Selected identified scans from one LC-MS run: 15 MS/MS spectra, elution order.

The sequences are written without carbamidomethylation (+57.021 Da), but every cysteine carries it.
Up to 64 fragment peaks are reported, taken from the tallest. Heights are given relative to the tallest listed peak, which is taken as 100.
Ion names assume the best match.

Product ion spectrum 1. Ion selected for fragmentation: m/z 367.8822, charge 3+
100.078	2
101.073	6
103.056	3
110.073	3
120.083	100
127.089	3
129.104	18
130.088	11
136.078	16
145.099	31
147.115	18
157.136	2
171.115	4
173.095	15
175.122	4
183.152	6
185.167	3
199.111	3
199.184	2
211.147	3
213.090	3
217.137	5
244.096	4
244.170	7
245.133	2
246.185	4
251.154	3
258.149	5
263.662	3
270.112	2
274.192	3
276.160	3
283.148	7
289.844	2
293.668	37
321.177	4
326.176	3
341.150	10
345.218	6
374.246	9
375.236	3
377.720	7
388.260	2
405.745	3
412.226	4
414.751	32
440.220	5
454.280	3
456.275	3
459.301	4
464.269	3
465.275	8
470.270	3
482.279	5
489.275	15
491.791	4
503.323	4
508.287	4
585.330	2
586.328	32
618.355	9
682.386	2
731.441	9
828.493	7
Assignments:
y1-H2O	129.104
y1-NH3	130.088
a2	145.099
y1	147.115
b2	173.095
y2-H2O	258.149
y2	276.160
PLD internal	326.176
y7-H2O++	405.745
y7++	414.751
y8-H2O++	456.275
y8++	465.275
y9-H2O++	491.791
y4	503.323
y5	618.355
PLDKVE internal	682.386
y6	731.441
y7	828.493
Interpretation: TATPLDKVEK
Match confidence: high, 99%

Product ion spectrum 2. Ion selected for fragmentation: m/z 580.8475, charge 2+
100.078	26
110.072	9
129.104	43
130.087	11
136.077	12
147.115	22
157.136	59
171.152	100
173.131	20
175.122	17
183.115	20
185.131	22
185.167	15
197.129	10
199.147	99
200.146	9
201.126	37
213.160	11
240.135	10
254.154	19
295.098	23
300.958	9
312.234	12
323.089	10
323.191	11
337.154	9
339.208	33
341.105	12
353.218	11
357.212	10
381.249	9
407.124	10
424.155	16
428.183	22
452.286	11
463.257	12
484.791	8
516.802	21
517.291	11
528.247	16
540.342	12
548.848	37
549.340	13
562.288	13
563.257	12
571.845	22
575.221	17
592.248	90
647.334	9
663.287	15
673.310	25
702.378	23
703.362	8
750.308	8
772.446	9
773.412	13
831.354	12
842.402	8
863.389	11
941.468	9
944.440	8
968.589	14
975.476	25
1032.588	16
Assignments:
y1-NH3	130.087
y1	147.115
y5	463.257
y10-CH4SO++	484.791
y10++	516.802
y10	1032.588
Interpretation: KPVM(+15.99)LIGTGTK
Match confidence: fairly high, 90%

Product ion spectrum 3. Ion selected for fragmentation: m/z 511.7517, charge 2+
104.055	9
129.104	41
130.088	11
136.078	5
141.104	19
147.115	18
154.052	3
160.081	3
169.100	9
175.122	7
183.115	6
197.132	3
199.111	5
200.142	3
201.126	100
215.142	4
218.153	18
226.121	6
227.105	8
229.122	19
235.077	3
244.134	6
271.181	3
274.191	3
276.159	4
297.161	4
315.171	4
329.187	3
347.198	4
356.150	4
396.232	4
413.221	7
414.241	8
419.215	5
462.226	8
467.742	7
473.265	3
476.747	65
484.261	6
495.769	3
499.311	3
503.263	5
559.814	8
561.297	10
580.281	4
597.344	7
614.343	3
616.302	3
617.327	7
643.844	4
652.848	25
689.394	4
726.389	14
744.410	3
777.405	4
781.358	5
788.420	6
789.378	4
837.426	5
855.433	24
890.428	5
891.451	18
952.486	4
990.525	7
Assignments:
immonium M	104.055
y1-H2O	129.104
y1-NH3	130.088
y1	147.115
y2-H2O	200.142
y2-NH3	201.126
y2	218.153
b2	235.077
y5	561.297
y7	788.420
Interpretation: SM(+15.99)NLDDIAK
Match confidence: fairly high, 95%
Another precursor seems to contribute: DLADKVSDKVDEAK [z=3] - b2 229.122, y3 347.198, y4 462.226, y6 689.394, y8 891.451, y9 990.525

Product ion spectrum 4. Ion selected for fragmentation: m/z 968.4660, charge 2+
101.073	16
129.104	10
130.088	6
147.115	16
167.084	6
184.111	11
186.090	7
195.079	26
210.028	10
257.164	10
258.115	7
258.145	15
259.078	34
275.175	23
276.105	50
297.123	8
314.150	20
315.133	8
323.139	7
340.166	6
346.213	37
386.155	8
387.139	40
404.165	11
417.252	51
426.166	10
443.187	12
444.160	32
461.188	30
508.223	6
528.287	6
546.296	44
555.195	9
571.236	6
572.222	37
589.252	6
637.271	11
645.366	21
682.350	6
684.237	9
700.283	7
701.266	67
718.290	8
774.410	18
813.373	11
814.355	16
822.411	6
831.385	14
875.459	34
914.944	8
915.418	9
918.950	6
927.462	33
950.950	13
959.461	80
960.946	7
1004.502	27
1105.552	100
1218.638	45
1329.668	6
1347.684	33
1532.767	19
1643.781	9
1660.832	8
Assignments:
a1	101.073
y1-H2O	129.104
y1-NH3	130.088
y1	147.115
QG internal	186.090
y2-H2O	257.164
QE internal	258.115
y2-NH3	258.145
b2-NH3	259.078
y2	275.175
b2	276.105
GQE-H2O internal	297.123
QGQ internal	314.150
GQE internal	315.133
b3-CH4SO	340.166
y3	346.213
b3-H2O	386.155
b3-NH3	387.139
b3	404.165
y4	417.252
b4-NH3	444.160
b4	461.188
y5-H2O	528.287
y5	546.296
b5-H2O	571.236
b5-NH3	572.222
b5	589.252
y6	645.366
b6-H2O	700.283
b6-NH3	701.266
b6	718.290
y7	774.410
b7-H2O	813.373
b7-NH3	814.355
y15-NH3++	822.411
b7	831.385
y8	875.459
precursor-H2O++	959.461
y9	1004.502
y10	1105.552
y11	1218.638
y12-H2O	1329.668
y12	1347.684
y14	1532.767
y15	1660.832
Interpretation: QM(+15.99)QGQEITETEVEAAQK
Match confidence: high, 99%

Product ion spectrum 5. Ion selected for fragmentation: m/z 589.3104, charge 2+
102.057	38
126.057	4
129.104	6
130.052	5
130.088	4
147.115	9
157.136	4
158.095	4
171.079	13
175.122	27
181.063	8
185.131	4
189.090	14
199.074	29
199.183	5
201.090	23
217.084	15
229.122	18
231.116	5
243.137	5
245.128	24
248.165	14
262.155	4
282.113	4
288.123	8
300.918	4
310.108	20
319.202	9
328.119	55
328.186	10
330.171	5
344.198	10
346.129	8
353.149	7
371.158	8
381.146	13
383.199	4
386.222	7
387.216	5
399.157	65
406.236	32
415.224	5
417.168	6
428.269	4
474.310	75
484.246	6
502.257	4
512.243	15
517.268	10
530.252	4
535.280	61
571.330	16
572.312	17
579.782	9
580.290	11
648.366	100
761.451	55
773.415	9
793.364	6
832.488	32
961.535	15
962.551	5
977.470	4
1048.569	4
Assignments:
a1	102.057
y1-H2O	129.104
y1-NH3	130.088
y1	147.115
AL-CO internal	157.136
AL internal	185.131
a2	189.090
b2-H2O	199.074
EA internal	201.090
b2	217.084
IE internal	243.137
y2	248.165
SEA internal	288.123
y3	319.202
b3-H2O	328.119
IES internal	330.171
b3	346.129
b4-H2O	399.157
y4	406.236
b4	417.168
a5	502.257
b5-H2O	512.243
y5-H2O	517.268
b5	530.252
y5	535.280
y6	648.366
y7	761.451
y8	832.488
y9	961.535
y10	1048.569
Interpretation: ESEALIESATK
Match confidence: high, 99%

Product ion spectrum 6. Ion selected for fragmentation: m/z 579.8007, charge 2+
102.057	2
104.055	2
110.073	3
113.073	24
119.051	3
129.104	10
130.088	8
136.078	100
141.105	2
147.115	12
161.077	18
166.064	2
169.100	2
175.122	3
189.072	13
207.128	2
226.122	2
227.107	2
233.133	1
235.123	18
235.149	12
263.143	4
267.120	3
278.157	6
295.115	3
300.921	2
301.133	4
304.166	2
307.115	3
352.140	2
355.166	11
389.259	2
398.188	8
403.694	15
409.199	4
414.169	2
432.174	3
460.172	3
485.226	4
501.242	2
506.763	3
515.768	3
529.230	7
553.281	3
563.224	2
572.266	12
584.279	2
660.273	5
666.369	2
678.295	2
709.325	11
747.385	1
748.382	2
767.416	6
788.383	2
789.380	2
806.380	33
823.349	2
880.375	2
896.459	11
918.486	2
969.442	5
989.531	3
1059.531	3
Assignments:
immonium E	102.057
immonium Y	136.078
y1	175.122
a2	235.149
b2	263.143
y4	553.281
y5	666.369
y6	767.416
y7	896.459
y8	1059.531
Interpretation: VYETLNYTR
Match confidence: high, 99%
Another precursor seems to contribute: GMYPHYMMK [z=2] - y1 147.115, b2 189.072, y2 278.157, b3 352.140, y3 409.199, y4 572.266, y5 709.325, y6 806.380, y7 969.442

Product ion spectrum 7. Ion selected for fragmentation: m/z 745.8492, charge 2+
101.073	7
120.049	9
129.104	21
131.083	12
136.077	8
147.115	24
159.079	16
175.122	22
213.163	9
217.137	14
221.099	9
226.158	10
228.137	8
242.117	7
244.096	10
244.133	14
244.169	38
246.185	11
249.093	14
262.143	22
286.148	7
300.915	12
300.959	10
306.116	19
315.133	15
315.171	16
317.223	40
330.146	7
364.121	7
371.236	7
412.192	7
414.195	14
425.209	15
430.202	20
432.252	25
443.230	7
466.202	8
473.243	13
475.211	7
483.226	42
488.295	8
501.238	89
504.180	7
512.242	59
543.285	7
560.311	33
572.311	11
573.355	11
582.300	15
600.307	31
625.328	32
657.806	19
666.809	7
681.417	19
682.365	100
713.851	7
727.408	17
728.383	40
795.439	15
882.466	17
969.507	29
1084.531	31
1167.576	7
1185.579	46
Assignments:
y1-H2O	129.104
a2	131.083
immonium Y	136.077
y1	147.115
b2	159.079
b3-CH4SO	242.117
y2-H2O	244.133
y2	262.143
b3	306.116
M(+15.99)TD internal	364.121
SGII internal	371.236
y3	425.209
b5-H2O	504.180
y4	512.242
y5	625.328
y12-H2O++	657.806
y12++	666.809
precursor-CH4SO++	713.851
y7	795.439
y8	882.466
y9	969.507
y10	1084.531
y11-H2O	1167.576
y11	1185.579
Interpretation: SAM(+15.99)TDSSGIISYDK
Match confidence: high, 99%

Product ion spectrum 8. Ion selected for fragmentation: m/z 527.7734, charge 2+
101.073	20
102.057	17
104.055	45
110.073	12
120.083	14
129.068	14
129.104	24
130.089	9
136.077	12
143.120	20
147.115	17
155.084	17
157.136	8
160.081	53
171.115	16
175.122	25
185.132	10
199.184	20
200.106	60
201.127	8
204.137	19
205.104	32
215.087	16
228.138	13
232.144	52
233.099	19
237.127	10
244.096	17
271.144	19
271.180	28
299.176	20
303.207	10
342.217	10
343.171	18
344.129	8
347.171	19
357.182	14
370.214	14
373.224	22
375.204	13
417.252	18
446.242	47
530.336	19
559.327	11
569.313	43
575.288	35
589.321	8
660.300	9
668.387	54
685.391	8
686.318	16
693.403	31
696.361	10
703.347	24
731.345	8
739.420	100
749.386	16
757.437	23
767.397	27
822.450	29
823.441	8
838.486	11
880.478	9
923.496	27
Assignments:
immonium E	102.057
immonium M	104.055
y1-H2O	129.104
y1-NH3	130.089
immonium Y	136.077
y1	147.115
y2	204.137
a2	205.104
b2-H2O	215.087
b2	233.099
NVG internal	271.144
y3	303.207
b3-H2O	344.129
y4	417.252
y5	530.336
y6	693.403
y7	822.450
y8	923.496
Interpretation: MTEYLNVGK
Match confidence: high, 99%
Another precursor seems to contribute: VMNHLTAIQEVDGR [z=3] - y1 175.122, y2 232.144, y3 347.171, y4 446.242, y5 575.288, b6 696.361, y6 703.347, b7 767.397

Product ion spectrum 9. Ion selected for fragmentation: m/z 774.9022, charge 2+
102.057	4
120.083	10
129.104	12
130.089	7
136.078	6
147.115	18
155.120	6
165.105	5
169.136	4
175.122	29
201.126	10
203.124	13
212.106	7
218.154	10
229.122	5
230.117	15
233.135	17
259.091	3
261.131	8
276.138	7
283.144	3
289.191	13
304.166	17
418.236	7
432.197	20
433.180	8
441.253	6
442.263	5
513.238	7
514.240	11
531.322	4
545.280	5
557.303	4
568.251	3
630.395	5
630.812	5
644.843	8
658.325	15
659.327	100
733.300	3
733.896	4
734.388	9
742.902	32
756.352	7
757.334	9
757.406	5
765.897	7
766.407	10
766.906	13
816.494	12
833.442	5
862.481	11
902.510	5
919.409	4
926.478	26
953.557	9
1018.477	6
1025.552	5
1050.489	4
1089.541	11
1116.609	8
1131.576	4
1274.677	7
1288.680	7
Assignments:
immonium E	102.057
y1-H2O	129.104
y1-NH3	130.089
immonium Y	136.078
y1	147.115
y2-NH3	201.126
y2	218.154
a2	233.135
b2	261.131
y3	289.191
y4	418.236
b4	433.180
y5	531.322
y6	630.395
b11++	630.812
y12++	644.843
b6	733.300
precursor-CH4SO++	742.902
precursor-H2O++	765.897
y8	816.494
b8	919.409
y9	953.557
b9	1018.477
b10	1131.576
y12	1288.680
Interpretation: M(+15.99)LGDYHSVVIEAAK
Match confidence: high, 99%

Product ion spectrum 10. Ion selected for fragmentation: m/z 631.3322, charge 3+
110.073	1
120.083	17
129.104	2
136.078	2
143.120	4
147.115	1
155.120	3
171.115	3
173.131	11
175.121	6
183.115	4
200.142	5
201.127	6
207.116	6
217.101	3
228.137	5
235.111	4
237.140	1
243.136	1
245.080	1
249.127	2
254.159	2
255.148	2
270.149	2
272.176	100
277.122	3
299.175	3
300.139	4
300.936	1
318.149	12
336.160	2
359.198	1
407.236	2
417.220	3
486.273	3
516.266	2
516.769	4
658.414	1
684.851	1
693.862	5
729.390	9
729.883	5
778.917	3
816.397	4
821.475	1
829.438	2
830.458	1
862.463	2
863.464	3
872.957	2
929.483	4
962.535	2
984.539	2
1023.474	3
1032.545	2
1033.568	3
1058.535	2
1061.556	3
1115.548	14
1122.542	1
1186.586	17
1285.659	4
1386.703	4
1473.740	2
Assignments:
immonium F	120.083
VA-CO internal	143.120
VA internal	171.115
TV-CO internal	173.131
y1	175.121
TV-H2O internal	183.115
TV internal	201.127
a2	207.116
b2-H2O	217.101
VAG internal	228.137
b2	235.111
EL internal	243.136
y2-NH3	255.148
y2	272.176
b3-H2O	318.149
b3	336.160
STVA internal	359.198
b4-H2O	417.220
DTLR internal	486.273
y13-H2O++	684.851
y13++	693.862
y15++	778.917
y16++	829.438
y17++	872.957
Interpretation: FSTVAGELGSADTLRDPR
Match confidence: fairly high, 90%

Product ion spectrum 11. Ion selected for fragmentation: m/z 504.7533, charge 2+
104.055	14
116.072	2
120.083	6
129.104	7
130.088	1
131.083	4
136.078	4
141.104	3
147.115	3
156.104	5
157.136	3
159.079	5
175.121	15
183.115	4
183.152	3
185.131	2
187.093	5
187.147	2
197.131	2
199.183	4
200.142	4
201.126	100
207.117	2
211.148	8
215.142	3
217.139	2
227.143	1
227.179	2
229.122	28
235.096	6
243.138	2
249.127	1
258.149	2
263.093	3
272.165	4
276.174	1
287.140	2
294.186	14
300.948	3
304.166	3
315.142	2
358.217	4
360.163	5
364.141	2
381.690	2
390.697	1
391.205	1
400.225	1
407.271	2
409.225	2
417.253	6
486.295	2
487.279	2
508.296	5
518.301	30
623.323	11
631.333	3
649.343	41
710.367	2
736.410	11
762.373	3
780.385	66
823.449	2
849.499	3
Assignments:
immonium M	104.055
y1	175.121
TL-CO internal	187.147
TL-H2O internal	197.131
a2	201.126
TL internal	215.142
b2	229.122
MM-CO internal	235.096
LE internal	243.138
MM internal	263.093
y2-NH3	287.140
y2	304.166
b3	360.163
MMT internal	364.141
y6-H2O++	381.690
y6++	390.697
y3-NH3	400.225
y3	417.253
y4	518.301
y5-H2O	631.333
y5	649.343
y6-H2O	762.373
y6	780.385
Interpretation: DIMMTLER
Match confidence: high, 99%

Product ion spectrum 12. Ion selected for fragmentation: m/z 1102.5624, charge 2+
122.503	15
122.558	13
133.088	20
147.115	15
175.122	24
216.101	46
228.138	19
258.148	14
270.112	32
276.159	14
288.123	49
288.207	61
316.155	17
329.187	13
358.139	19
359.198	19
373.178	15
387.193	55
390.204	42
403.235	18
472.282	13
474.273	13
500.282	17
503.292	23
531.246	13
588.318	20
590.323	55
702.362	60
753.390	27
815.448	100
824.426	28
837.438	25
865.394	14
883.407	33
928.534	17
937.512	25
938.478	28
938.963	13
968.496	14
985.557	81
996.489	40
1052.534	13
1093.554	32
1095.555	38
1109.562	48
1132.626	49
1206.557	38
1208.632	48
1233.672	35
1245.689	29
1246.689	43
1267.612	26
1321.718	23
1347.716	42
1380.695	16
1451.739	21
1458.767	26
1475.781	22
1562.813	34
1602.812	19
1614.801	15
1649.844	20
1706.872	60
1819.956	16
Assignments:
y1	147.115
b2	216.101
NI internal	228.138
y2-H2O	258.148
y2	276.159
ISD internal	316.155
b3	329.187
y3-NH3	373.178
ISDA internal	387.193
y3	390.204
y4	503.292
b5	531.246
y5	590.323
y6	753.390
y7	824.426
y16++	837.438
b9-H2O	865.394
b9	883.407
y8	937.512
y18++	938.478
a10	968.496
b10	996.489
y9	1052.534
precursor-H2O++	1093.554
b11	1095.555
y10	1109.562
y11	1208.632
b13	1267.612
y12	1321.718
b14	1380.695
b15	1451.739
y13	1458.767
b16	1614.801
Interpretation: TNISDAGSHIVGDIAYSLNEK
Match confidence: high, 99%

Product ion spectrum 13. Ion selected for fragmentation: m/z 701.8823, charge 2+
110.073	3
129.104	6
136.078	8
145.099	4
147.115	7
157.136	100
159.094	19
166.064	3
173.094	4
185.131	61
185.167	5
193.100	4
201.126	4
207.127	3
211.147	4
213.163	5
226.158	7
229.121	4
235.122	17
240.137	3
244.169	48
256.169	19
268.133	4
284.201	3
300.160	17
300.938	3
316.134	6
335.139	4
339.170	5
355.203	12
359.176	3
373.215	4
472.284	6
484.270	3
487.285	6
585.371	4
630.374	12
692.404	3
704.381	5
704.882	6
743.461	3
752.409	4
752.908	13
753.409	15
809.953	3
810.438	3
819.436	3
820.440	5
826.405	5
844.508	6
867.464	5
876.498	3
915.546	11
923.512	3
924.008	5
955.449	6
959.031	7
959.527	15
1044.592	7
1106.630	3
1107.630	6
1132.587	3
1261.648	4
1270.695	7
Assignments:
y1-H2O	129.104
a2	145.099
y1	147.115
immonium W	159.094
b2	173.094
b3	359.176
y5	630.374
y6	743.461
y7	844.508
y8	915.546
y9	1044.592
Interpretation: TAWEATLPCLLK
Match confidence: fairly high, 90%

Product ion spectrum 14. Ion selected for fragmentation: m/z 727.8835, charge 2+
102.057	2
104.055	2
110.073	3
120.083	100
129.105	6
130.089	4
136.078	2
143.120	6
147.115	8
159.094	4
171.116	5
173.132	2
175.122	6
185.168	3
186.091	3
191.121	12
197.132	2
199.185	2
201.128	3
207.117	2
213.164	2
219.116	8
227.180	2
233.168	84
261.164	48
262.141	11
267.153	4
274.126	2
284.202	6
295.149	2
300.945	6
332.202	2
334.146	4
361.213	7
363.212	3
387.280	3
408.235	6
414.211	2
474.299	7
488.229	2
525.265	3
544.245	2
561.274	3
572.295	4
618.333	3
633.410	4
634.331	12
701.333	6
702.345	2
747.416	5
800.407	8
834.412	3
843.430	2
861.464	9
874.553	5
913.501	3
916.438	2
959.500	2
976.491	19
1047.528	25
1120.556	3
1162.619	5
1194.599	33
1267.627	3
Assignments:
immonium F	120.083
y1-H2O	129.105
y1-NH3	130.089
y1	147.115
LV-CO internal	185.168
FA-CO internal	191.121
LV internal	213.164
FA internal	219.116
a2	233.168
b2	261.164
y2	262.141
LC internal	274.126
LFA internal	332.202
FAD internal	334.146
y3	361.213
b3	408.235
y4	474.299
y5	634.331
y6	747.416
y7	861.464
y8	976.491
y9	1047.528
y10	1194.599
Interpretation: FLFADNLCLVDK
Match confidence: high, 99%

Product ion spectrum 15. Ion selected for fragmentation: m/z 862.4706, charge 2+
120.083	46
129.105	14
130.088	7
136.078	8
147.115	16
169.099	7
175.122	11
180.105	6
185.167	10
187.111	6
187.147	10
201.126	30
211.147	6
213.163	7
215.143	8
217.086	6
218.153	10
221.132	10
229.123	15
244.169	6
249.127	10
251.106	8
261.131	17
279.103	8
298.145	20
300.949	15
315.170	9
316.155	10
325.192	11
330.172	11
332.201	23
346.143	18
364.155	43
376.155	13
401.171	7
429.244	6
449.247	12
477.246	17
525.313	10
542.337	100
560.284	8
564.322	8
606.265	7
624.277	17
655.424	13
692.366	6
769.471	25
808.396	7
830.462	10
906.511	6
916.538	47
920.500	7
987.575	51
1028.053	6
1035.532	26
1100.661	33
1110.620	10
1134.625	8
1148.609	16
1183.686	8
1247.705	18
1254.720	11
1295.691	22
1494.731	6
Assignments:
immonium F	120.083
y1-H2O	129.105
y1-NH3	130.088
y1	147.115
y2-NH3	201.126
LP internal	211.147
TD internal	217.086
y2	218.153
a2	221.132
DL internal	229.123
b2	249.127
LM(+15.99) internal	261.131
y3-NH3	315.170
NLP internal	325.192
TDL internal	330.172
y3	332.201
b3-H2O	346.143
b3	364.155
a4	449.247
b4	477.246
y5-NH3	525.313
y5	542.337
b5-H2O	606.265
b5	624.277
y6	655.424
y7	769.471
b7	808.396
y8	916.538
y9	987.575
y10	1100.661
y11	1247.705
Interpretation: FTDLM(+15.99)LAFNLPINAK
Match confidence: high, 99%

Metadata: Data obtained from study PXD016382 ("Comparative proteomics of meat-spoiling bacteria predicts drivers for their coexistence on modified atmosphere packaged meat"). Conditions of this sample: material: bacterial cells; medium: meat simulation medium; time: exponential growth phase. Enzyme used for proteolysis: trypsin. The spectra come from Q Exactive HF-X, and fragmentation was by HCD.